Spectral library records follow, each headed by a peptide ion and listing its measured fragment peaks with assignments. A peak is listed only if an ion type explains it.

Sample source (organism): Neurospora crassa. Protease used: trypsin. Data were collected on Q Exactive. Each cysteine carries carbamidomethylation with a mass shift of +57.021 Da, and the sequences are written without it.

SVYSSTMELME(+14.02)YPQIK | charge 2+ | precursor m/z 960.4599
1295.613 / 5 = y10
1164.584 / 5 = y9
1035.558 / 9 = y8
922.469 / 16 = y7
791.432 / 9 = y6
648.371 / 21 = y5
485.308 / 100 = y4
419.189 / 5 = b4-H2O
389.182 / 5 = int YPQ
388.189 / 5 = int LME(+14.02)
374.173 / 7 = int MEL
371.229 / 6 = y3-NH3
350.172 / 11 = b3
339.202 / 20 = int PQI
332.161 / 6 = b3-H2O
261.090 / 6 = int ME
260.196 / 19 = y2
251.102 / 12 = int YS
245.130 / 7 = int LM
242.150 / 9 = int QI
233.093 / 10 = int TM
226.118 / 47 = int PQ
223.108 / 8 = int YS-CO
187.108 / 25 = b2
159.113 / 41 = a2
147.113 / 13 = y1
136.076 / 91 = Imm-Y
130.087 / 8 = y1-NH3
129.102 / 19 = y1-H2O
104.053 / 7 = Imm-M
101.071 / 13 = Imm-Q
Probability: 0.90

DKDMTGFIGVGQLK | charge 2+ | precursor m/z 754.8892
1265.639 / 8 = y12
1019.589 / 13 = y10
918.539 / 20 = y9
714.461 / 13 = y7
601.368 / 33 = y6
544.344 / 9 = y5
445.276 / 30 = y4
359.156 / 23 = b3
341.147 / 9 = b3-H2O
260.197 / 26 = y2
244.130 / 24 = b2
227.102 / 9 = b2-NH3
226.119 / 30 = b2-H2O
147.113 / 45 = y1
130.086 / 23 = y1-NH3
129.102 / 100 = y1-H2O
120.081 / 29 = Imm-F
101.072 / 15 = Imm-Q
Probability: 0.99

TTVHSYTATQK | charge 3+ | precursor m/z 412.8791
798.399 / 25 = y7
711.371 / 11 = y6
548.306 / 15 = y5
536.761 / 12 = b10-H2O²⁺
508.249 / 7 = b5-H2O
468.232 / 19 = y8²⁺
459.227 / 23 = y8-H2O²⁺
447.256 / 12 = y4
376.220 / 21 = y3
338.182 / 10 = int TVH
275.172 / 11 = y2
258.144 / 21 = y2-NH3
257.160 / 11 = y2-H2O
237.135 / 30 = int VH
230.112 / 11 = int TQ
225.098 / 15 = int HS
209.140 / 8 = int VH-CO
203.102 / 11 = b2
185.092 / 7 = b2-H2O
175.107 / 20 = a2
173.092 / 10 = int TA
155.081 / 10 = int TA-H2O
147.113 / 30 = y1
136.076 / 76 = Imm-Y
130.086 / 70 = y1-NH3
129.102 / 81 = y1-H2O
110.072 / 100 = Imm-H
101.071 / 21 = Imm-Q
Probability: 0.99